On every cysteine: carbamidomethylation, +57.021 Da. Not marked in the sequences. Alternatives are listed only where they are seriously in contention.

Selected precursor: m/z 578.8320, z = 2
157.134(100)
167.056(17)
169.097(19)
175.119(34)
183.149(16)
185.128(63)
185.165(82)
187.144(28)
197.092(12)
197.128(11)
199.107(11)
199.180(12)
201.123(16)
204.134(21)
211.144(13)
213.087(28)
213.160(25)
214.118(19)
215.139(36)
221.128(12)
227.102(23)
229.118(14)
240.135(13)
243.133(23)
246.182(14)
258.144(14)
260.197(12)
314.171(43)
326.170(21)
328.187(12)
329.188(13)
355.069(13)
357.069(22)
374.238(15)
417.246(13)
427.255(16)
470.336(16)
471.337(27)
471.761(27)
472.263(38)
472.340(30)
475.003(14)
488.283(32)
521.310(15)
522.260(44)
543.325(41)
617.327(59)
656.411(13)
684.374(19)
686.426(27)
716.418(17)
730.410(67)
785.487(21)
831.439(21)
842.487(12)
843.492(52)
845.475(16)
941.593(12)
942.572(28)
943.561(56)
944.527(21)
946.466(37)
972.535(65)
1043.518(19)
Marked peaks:
175.119,y1 +R
417.246,y3 +LE
488.283,y4 +A
617.327,y5 +E
730.410,y6 +L
843.492,y7 +L
972.535,y8 +E
185.128,b2 +AI
314.171,b3 +E
427.255,b4 +L
157.134,a2
Leading candidate: AIELLEALER
Match confidence: secure, 99%
Competing matches: -
PTMs: none
Molecular formula: C51H89N13O17
Calculated monoisotopic mass: 1155.6499 Da
Error: -0.4 ppm
Protein match: Uncharacterized protein aq_754 (aq_754, O66956)
Taxon: Aquifex aeolicus
Specificity: one end was not made by the enzyme

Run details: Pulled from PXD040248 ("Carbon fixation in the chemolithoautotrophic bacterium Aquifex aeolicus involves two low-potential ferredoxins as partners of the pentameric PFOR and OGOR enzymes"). Sample origin: Aquifex aeolicus. Sample details: strain: VF5; material: cells; medium: SME mineral medium with thiosulfate under H2/CO2; time: late exponential phase; extract: total protein extract (5% SDS), S-Trap digestion. The sample was digested using trypsin. Measured on Q Exactive (HCD).